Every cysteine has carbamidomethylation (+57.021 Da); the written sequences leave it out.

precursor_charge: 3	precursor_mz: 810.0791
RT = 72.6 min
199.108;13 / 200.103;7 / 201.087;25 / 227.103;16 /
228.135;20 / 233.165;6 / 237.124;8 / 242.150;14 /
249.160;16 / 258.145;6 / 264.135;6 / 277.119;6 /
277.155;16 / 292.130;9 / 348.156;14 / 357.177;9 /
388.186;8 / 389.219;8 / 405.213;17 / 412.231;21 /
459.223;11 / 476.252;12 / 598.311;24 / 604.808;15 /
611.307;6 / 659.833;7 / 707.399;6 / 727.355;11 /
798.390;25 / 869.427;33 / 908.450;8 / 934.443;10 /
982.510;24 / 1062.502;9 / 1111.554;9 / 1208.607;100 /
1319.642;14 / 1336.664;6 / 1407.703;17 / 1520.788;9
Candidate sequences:
  GVAEFLQYLAQPEIAAEWHQK 99%
Chemical formula: C113H166N28O32
Calculated monoisotopic mass: 2427.2223 Da
Precursor error: -2.8 ppm
Cleavages seen: 13 of 20
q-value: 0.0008
Order not shown by the fragments: G1-A3, F5-Y8, H19-K21
Assignments: {"internal PE-CO": 199.11, "internal AQ": 200.10, "internal AE": 201.09, "internal PE": 227.10, "b3": 228.14, "internal LQ": 242.15, "internal YL-CO": 249.16, "y2-NH3": 258.15, "internal QY-CO": 264.14, "internal EF": 277.12, "internal YL": 277.16, "internal QY": 292.13, "internal AEF": 348.16, "b4": 357.18, "internal FLQ": 389.22, "internal LQY": 405.21, "y3": 412.23, "internal QYLA": 476.25, "y4": 598.31, "y10(2+)": 604.81, "internal PEIAAE": 611.31, "y11-H2O(2+)": 659.83, "y5": 727.36, "y6": 798.39, "y7": 869.43, "b8": 908.45, "y8": 982.51, "y9": 1111.55, "y10": 1208.61, "y11-NH3": 1319.64, "y11": 1336.66, "y12": 1407.70, "y13": 1520.79}

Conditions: Digestion: trypsin. Instrument = Orbitrap Exploris 480; fragmentation = HCD.